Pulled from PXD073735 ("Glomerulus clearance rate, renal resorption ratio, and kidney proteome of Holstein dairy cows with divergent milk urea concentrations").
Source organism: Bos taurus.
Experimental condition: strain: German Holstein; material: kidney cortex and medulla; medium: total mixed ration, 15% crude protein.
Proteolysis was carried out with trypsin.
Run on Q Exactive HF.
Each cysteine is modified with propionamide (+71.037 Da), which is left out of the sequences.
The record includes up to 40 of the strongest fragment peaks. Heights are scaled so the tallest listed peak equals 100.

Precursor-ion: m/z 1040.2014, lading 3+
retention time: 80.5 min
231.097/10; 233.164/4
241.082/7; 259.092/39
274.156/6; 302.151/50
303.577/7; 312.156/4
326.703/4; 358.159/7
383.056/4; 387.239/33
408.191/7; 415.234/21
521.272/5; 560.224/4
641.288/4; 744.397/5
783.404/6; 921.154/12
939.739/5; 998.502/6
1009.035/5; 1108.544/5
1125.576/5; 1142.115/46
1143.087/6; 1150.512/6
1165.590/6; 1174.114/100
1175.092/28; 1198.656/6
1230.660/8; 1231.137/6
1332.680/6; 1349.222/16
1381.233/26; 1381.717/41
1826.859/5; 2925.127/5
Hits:
1) EEVPGFIPGLAILQVGNRDDSNLYINM(ox)K (prob. 0.90)
PTMs: oxidation on M27 | Chemical formula: C138H220N36O44S | Monoisotopic mass: 3117.5805 Da | Backbone bonds with an ion: 9 of 27 | Order not shown by the fragments: G5-F6, G9-D20, S21-Y24, N26-K28
Identified fragments:
408.19: y3
521.27: y4
998.50: y8
1125.58: y20^2
1174.11: y21^2
1230.66: y22^2
1332.68: y24^2
1381.23: y25^2
921.15: y25^3
259.09: b2
358.16: b3
1142.12: y21-CH4SO^2
1165.59: y21-NH3^2
1198.66: y22-CH4SO^2
1349.22: y25-CH4SO^2
241.08: b2-H2O
641.29: b6-H2O
231.10: a2
302.15: PGF internal
415.23: PGFI internal